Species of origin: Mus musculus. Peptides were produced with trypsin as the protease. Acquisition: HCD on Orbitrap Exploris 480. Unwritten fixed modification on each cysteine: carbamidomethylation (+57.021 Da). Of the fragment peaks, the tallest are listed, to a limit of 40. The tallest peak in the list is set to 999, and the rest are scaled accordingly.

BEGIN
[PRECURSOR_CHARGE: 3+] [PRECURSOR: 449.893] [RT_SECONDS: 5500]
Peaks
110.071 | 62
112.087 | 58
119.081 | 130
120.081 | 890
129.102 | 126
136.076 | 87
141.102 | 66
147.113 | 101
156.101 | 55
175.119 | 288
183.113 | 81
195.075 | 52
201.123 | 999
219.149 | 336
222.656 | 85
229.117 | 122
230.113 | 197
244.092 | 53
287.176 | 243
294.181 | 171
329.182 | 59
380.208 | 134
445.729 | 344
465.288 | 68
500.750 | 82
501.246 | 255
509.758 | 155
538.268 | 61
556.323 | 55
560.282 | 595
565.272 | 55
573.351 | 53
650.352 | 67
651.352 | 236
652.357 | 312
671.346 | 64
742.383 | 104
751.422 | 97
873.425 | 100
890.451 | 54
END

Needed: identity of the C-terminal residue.
R (arginine).

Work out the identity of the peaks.
y_1 (175.119) | y_3^2+ (222.656) | y_4 (573.351) | y_4^2+ (287.176) | y_6^2+ (380.208) | y_7 (890.451) | y_7^2+ (445.729) | y_8^2+ (509.758) | y_9^2+ (560.282) | b_2 (229.117) | y_4-NH3 (556.323) | y_5-NH3 (671.346) | y_6-NH3 (742.383) | y_7-NH3 (873.425) | y_8-H2O^2+ (500.750) | y_8-NH3^2+ (501.246) | a_2 (201.123) | int(TQ) (230.113) | R-NH3 immonium (112.087)

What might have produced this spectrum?
DLTQMADELRR, 99%

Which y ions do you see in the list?
y1, y3, y4, y6, y7, y8 and y9.

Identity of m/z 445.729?
The ion observed at m/z 445.729 is y_7^2+. It represents the last 7 residues (MADELRR), charge 2+.

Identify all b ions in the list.
b2.

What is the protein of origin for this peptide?
N-alpha-acetyltransferase 10 (Naa10, Q9QY36), residues 150 to 160.